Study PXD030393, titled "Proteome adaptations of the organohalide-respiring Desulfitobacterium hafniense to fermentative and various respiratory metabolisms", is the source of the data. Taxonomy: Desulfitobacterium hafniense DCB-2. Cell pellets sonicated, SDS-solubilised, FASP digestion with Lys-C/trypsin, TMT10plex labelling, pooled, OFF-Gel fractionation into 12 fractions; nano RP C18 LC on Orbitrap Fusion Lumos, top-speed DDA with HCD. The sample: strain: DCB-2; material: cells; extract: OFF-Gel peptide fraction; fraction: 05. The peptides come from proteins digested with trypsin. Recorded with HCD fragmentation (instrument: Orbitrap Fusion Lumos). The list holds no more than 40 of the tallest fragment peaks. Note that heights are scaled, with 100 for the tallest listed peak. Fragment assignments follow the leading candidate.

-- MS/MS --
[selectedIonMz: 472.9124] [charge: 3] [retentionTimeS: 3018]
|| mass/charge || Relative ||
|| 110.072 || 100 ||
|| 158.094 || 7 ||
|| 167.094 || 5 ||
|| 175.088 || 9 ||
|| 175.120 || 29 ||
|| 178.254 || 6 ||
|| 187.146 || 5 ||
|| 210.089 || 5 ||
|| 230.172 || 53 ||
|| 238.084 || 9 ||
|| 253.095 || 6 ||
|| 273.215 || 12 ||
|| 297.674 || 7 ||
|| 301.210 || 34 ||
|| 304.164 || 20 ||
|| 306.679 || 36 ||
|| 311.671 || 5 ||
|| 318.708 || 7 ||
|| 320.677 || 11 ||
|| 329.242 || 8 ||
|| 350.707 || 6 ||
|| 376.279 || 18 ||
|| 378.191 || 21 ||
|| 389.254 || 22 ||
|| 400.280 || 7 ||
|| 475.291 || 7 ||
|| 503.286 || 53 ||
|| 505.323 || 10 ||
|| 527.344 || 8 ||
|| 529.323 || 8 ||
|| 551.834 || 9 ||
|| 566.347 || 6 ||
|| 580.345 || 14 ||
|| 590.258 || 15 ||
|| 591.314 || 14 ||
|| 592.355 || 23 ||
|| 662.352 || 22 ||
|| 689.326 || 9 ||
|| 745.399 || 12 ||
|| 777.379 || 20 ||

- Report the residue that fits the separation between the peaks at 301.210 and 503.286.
  A gap of 202.076 fits tryptophan (W) with oxidation, residue mass 202.074.

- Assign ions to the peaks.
  y1 = 175.120 | y3 = 389.254 | y5 = 591.314 | y6 = 662.352 | y7 = 777.379 | b1 = 301.210 | b2 = 503.286 | b3++ = 320.677 | b4++ = 378.191 | y1-NH3 = 158.094 | b3-H2O++ = 311.671 | a1 = 273.215 | a2 = 475.291 | internal-HD = 253.095 | immonium H = 110.072 | intact tag = 230.172

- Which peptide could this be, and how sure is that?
  (tmt)-AW(ox)HDASDTIR
Match probability: 90%

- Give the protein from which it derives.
  Alkyl hydroperoxide reductase C (Dhaf_0476, B8FTZ4), residues 81 to 90.